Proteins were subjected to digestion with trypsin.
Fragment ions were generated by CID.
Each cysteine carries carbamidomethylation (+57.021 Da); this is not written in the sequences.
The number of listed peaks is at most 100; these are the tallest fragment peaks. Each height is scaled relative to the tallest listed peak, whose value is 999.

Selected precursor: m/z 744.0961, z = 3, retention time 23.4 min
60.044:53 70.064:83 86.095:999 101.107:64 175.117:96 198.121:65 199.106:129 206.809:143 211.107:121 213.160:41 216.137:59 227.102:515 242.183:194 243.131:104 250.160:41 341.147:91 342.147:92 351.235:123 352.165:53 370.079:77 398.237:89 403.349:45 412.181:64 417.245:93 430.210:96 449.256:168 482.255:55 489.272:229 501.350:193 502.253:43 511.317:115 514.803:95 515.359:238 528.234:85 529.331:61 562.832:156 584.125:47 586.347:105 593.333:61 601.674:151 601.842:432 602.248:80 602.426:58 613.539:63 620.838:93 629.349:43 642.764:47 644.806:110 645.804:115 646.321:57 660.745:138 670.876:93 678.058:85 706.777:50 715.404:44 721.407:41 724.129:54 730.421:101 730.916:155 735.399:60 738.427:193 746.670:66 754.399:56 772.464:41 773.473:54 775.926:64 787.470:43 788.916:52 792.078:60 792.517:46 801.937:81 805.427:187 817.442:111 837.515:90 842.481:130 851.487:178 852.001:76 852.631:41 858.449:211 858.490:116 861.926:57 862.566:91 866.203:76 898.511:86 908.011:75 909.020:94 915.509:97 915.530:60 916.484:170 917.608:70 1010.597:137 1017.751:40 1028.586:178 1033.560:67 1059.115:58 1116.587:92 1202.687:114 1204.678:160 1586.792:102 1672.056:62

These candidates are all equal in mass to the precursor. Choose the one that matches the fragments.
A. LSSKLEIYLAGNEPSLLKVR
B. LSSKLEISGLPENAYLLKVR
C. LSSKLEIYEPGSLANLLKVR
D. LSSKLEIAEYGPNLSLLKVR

The answer is B. How many b and y ions does each candidate match? 10 for A, 16 for B, 10 for C and 10 for D.

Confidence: confident
Annotation:
175.117,y1+
515.359,y4+
862.566,y7+
1202.687,y10+
601.842,y10++
730.421,y13++
851.487,y15++
908.011,y16++
1059.115,y19++
529.331,b5+
858.490,b8+
915.509,b9+
1028.586,b10+
514.803,b10++
801.937,b15++
858.449,b16++
593.333,y10-NH3++
721.407,y13-H2O++
842.481,y15-H2O++
398.237,b4-H2O+
511.317,b5-H2O+
449.256,b9-H2O++
1010.597,b10-H2O+
738.427,precursor-NH3+++
412.181,int PENA
60.044,immonium S
70.064,immonium P
86.095,immonium L/I
101.107,immonium K
730.916,y13++ isotope